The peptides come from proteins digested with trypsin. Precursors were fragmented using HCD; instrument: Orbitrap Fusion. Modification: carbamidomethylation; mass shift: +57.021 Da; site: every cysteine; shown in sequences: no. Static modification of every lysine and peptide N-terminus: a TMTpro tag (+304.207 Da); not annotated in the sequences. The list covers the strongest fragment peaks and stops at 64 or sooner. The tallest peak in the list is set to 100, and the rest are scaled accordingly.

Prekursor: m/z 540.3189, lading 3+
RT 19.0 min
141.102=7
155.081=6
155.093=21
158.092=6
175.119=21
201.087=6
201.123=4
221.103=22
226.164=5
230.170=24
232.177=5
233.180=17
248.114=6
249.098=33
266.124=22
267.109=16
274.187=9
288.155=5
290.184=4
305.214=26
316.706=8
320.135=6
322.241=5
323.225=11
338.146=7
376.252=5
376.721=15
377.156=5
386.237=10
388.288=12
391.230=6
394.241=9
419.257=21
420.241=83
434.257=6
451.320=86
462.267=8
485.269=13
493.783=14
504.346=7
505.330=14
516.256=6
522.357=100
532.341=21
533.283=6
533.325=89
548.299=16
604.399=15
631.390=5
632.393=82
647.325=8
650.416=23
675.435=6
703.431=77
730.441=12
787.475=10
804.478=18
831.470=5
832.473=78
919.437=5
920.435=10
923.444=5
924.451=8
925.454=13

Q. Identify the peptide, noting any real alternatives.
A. DLVAEHQAK 99%

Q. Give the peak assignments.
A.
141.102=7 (?)
155.081=6 (?)
155.093=21 (?)
158.092=6 (?)
175.119=21 (?)
201.087=6 (internal AE)
201.123=4 (?)
221.103=22 (?)
226.164=5 (y_1^2)
230.170=24 (?)
232.177=5 (?)
233.180=17 (?)
248.114=6 (?)
249.098=33 (internal EH-18)
266.124=22 (internal HQ)
267.109=16 (internal EH)
274.187=9 (?)
288.155=5 (?)
290.184=4 (?)
305.214=26 (tag ion)
316.706=8 (?)
320.135=6 (internal AEH-18)
322.241=5 (?)
323.225=11 (?)
338.146=7 (internal AEH)
376.252=5 (?)
376.721=15 (?)
377.156=5 (?)
386.237=10 (?)
388.288=12 (?)
391.230=6 (?)
394.241=9 (y_4^2)
419.257=21 (?)
420.241=83 (b_1)
434.257=6 (?)
451.320=86 (y_1)
462.267=8 (?)
485.269=13 (b_6^2)
493.783=14 (?)
504.346=7 (y_2-18)
505.330=14 (a_2)
516.256=6 (?)
522.357=100 (y_2)
532.341=21 (?)
533.283=6 (?)
533.325=89 (b_2)
548.299=16 (?)
604.399=15 (a_3)
631.390=5 (?)
632.393=82 (b_3)
647.325=8 (?)
650.416=23 (y_3)
675.435=6 (a_4)
703.431=77 (b_4)
730.441=12 (?)
787.475=10 (y_4)
804.478=18 (a_5)
831.470=5 (?)
832.473=78 (b_5)
919.437=5 (?)
920.435=10 (?)
923.444=5 (?)
924.451=8 (?)
925.454=13 (?)

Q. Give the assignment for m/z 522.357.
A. You are looking at y_2 at m/z 522.357, which corresponds to the last 2 residues (AK), charge 1+.